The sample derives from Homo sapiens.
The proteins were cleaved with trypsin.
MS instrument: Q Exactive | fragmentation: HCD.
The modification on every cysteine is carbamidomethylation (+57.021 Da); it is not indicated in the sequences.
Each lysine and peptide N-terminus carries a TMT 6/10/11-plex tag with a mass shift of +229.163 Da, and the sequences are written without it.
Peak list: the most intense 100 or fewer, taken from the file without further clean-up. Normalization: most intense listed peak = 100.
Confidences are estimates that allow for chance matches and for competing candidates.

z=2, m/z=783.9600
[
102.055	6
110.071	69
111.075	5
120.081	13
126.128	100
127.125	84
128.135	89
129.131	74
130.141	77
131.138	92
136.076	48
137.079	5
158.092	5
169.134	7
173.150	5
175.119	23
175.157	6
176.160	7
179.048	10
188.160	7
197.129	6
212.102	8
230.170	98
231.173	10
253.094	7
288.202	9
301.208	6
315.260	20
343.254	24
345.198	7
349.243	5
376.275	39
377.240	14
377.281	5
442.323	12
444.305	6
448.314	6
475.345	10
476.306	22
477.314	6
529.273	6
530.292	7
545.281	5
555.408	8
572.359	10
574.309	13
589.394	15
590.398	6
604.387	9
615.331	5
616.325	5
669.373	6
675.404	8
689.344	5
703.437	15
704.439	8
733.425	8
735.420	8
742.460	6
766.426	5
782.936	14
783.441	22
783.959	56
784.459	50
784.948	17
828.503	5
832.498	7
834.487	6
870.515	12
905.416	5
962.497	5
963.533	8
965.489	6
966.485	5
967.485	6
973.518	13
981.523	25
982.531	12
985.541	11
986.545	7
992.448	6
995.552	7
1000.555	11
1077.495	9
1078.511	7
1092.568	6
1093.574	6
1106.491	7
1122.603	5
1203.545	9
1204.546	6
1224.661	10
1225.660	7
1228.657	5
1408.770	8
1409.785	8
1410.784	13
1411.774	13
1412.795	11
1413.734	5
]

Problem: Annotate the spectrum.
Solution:
376.275: y1 +K
475.345: y2 +V
604.387: y3 +E
733.425: y4 +E
832.498: y5 +V
995.552: y6 +Y
1224.661: y8 +TQ
343.254: b1 +I
444.305: b2 +T
572.359: b3 +Q
735.420: b4 +Y
834.487: b5 +V
963.533: b6 +E
1092.568: b7 +E
315.260: a1
783.959: precursor^2
102.055: imm(E)
136.076: imm(Y)
230.170: whole tag
126.128: reporter ion
127.125: reporter ion
128.135: reporter ion
129.131: reporter ion
130.141: reporter ion
131.138: reporter ion
137.079: imm(Y) 13C
231.173: whole tag 13C
377.281: y1 13C
784.459: precursor^2 13C
1093.574: b7 13C
1225.660: y8 13C

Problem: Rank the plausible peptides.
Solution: ITQYVEEVK
Match confidence: almost certain

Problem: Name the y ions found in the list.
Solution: y1, y2, y3, y4, y5, y6 and y8.

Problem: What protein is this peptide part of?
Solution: Syntaxin-2 (STX2, P32856), residues 46 to 54.

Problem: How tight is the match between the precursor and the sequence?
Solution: Error -1.0 ppm vs. calculated m/z 783.9608.

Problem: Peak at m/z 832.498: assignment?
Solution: Ion y5 is the peak at m/z 832.498: the last 5 residues (VEEVK), charge 1+.